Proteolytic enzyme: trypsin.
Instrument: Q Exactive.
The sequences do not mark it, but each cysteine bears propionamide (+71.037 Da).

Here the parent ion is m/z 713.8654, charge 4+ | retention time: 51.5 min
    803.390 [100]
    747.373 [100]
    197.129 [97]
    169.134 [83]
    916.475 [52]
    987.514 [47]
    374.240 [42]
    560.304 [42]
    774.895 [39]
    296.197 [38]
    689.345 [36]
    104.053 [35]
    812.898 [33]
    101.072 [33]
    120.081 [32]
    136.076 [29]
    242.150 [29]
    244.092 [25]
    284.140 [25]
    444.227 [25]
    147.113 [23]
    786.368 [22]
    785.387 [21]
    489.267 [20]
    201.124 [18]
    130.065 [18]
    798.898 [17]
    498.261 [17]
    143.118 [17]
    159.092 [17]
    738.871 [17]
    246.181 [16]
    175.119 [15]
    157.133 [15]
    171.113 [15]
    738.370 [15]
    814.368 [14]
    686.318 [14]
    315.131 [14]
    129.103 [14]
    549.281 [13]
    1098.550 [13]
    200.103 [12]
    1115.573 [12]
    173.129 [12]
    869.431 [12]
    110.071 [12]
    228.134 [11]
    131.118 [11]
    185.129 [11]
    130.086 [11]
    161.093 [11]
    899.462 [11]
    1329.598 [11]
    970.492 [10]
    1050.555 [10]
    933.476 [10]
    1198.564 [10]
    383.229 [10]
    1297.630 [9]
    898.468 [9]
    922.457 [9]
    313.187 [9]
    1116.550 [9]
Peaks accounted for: {"147.11": "y1 +K", "246.18": "y2 +V", "374.24": "y4 +GA", "489.27": "y5 +D", "560.30": "y6 +A", "689.35": "y7 +E", "803.39": "y8 +N", "916.48": "y9 +L", "987.51": "y10 +A", "1115.57": "y11 +Q", "197.13": "b2 +PV", "296.20": "b3 +V", "383.23": "b4 +S", "498.26": "b5 +D", "686.32": "b7 +GM", "785.39": "b8 +V", "898.47": "b9 +L", "747.37": "b15^2", "812.90": "b16^2 +M", "869.43": "b17^2 +L", "129.10": "y1-H2O", "130.09": "y1-NH3", "786.37": "y8-NH3", "970.49": "y10-NH3", "1098.55": "y11-NH3", "549.28": "y11-H2O^2", "738.37": "b15-H2O^2", "169.13": "a2", "143.12": "int. AV-CO", "157.13": "int. AL-CO", "171.11": "int. AV", "185.13": "int. AL", "200.10": "int. QA", "228.13": "int. LN", "242.15": "int. LQ", "244.09": "int. NE", "313.19": "int. LQA", "315.13": "int. NEA", "444.23": "int. MLQA", "101.07": "imm(Q)", "104.05": "imm(M)", "110.07": "imm(H)", "738.87": "b15-H2O^2 M+1"}
Sequence: PVVSDGMVLVHTSNGMLQALNEADGAVK 99%
Calculated monoisotopic mass: 2851.4208 Da
Cleavages seen: 19 of 27